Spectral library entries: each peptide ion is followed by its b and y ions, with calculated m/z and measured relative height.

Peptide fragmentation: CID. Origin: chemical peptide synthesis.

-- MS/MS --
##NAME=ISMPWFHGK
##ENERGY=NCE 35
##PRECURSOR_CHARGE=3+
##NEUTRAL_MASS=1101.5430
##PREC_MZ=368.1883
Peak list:
201.123/12 b_2
204.134/1 y_2
337.674/2 y_5(2+)
341.193/3 y_3
386.200/54 y_6(2+)
451.721/83 y_7(2+)
488.262/4 y_4
495.237/100 y_8(2+)
674.341/2 y_5
771.394/10 y_6

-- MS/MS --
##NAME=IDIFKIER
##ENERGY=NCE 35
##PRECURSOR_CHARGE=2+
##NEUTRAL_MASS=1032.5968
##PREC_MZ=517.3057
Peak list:
175.119/8 y_1
229.118/9 b_2
273.174/3 y_4(2+)
304.162/8 y_2
342.202/11 b_3
346.708/9 y_5(2+)
403.250/100 y_6(2+)
417.246/30 y_3
460.764/59 y_7(2+)
489.271/7 b_4
545.341/44 y_4
617.366/2 b_5
692.409/57 y_5
730.450/4 b_6
805.493/18 y_6
859.492/5 b_7
920.520/6 y_7

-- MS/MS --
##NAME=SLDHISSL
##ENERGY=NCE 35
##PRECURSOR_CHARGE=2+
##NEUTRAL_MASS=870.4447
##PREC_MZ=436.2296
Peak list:
132.102/22 y_1
201.123/37 b_2
219.134/59 y_2
227.108/2 b_4(2+)
278.658/4 y_5(2+)
306.166/13 y_3
316.150/3 b_3
327.166/4 b_6(2+)
370.682/37 b_7(2+)
392.714/6 y_7(2+)
419.250/55 y_4
453.209/8 b_4
556.309/3 y_5
566.293/35 b_5
653.325/100 b_6
671.336/86 y_6
740.357/100 b_7
784.420/1 y_7

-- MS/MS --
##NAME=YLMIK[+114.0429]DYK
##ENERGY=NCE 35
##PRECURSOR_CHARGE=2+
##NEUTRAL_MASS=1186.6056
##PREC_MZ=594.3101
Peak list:
277.155/38 b_2
310.176/33 y_2
334.174/1 y_4(2+)
382.212/2 b_5(2+)
408.195/19 b_3
425.203/11 y_3
439.726/3 b_6(2+)
456.236/20 y_6(2+)
512.778/7 y_7(2+)
521.279/12 b_4
667.341/48 y_4
763.417/11 b_5
780.425/44 y_5
878.444/41 b_6
911.466/100 y_6
1024.550/5 y_7
1041.507/7 b_7

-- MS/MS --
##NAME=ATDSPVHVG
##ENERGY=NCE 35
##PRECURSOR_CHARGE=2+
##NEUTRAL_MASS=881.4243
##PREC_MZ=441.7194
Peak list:
173.092/31 b_2
175.108/10 y_2
254.648/4 y_5(2+)
288.119/7 b_3
312.167/12 y_3
354.669/3 b_7(2+)
355.677/5 y_7(2+)
375.151/27 b_4
404.203/17 b_8(2+)
406.201/15 y_8(2+)
411.235/9 y_4
472.204/2 b_5
508.288/44 y_5
571.272/4 b_6
595.320/31 y_6
708.331/5 b_7
710.347/100 y_7
811.394/1 y_8

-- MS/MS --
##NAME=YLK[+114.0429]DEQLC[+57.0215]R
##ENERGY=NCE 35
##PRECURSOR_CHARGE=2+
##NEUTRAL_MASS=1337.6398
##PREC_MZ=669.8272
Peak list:
277.155/4 b_2
335.150/16 y_2
448.234/16 y_3
519.293/42 b_3
531.753/100 y_7(2+)
576.292/15 y_4
588.296/21 y_8(2+)
634.320/10 b_4
705.335/23 y_5
763.362/6 b_5
820.362/68 y_6
891.421/7 b_6
1004.505/10 b_7
1062.500/27 y_7
1164.535/6 b_8

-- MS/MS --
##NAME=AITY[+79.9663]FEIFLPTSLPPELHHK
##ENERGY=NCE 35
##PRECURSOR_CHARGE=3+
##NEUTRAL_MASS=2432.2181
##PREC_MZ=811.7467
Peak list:
267.661/2 y_4(2+)
284.172/1 y_2
286.176/2 b_3
380.709/4 y_6(2+)
421.231/2 y_3
429.235/23 y_7(2+)
485.777/2 y_8(2+)
529.206/3 b_4
534.315/1 y_4
628.343/36 y_11(2+)
663.357/4 y_5
676.274/8 b_5
684.885/25 y_12(2+)
758.420/29 y_13(2+)
760.410/10 y_6
814.962/1 y_14(2+)
857.463/57 y_7
879.483/13 y_15(2+)
918.401/9 b_7
953.017/34 y_16(2+)
970.547/4 y_8
1057.579/4 y_9
1065.469/11 b_8
1074.532/23 y_17(2+)
1075.534/7 b_18(2+)
1125.056/100 y_18(2+)
1144.064/3 b_19(2+)
1158.627/2 y_10
1178.553/25 b_9
1255.679/7 y_11
1275.606/1 b_10
1368.763/1 y_12
1576.770/3 b_13

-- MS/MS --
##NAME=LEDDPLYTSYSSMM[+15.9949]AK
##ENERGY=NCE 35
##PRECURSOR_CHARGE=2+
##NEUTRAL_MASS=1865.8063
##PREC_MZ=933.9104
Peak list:
358.161/3 b_3
365.185/5 y_3
460.696/2 y_8(2+)
473.188/17 b_4
496.226/5 y_4
511.220/2 y_9(2+)
570.241/5 b_5
583.258/13 y_5
592.752/3 y_10(2+)
649.294/3 y_11(2+)
670.290/29 y_6
683.325/24 b_6
697.820/23 y_12(2+)
755.334/9 y_13(2+)
812.847/9 y_14(2+)
833.353/24 y_7
846.388/69 b_7
877.368/10 y_15(2+)
920.385/47 y_8
947.436/16 b_8
1021.433/100 y_9
1034.468/11 b_9
1184.496/56 y_10
1197.531/13 b_10
1284.563/6 b_11
1297.580/11 y_11
1394.633/66 y_12
1502.635/2 b_13
1509.660/8 y_13
1624.687/8 y_14
1649.671/3 b_14
1720.708/2 b_15

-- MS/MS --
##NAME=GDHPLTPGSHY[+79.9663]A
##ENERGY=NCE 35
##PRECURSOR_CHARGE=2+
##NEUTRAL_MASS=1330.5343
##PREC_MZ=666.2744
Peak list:
310.115/33 b_3
311.153/1 b_6(2+)
333.085/5 y_2
359.680/1 b_7(2+)
407.167/3 b_4
431.706/1 b_9(2+)
470.144/7 y_3
500.236/15 b_10(2+)
511.721/8 y_9(2+)
520.251/19 b_5
557.176/6 y_4
580.250/45 y_10(2+)
614.197/9 y_5
621.299/88 b_6
637.764/6 y_11(2+)
711.250/81 y_6
775.373/4 b_8
812.297/27 y_7
862.405/5 b_9
925.382/10 y_8
999.464/5 b_10
1022.434/100 y_9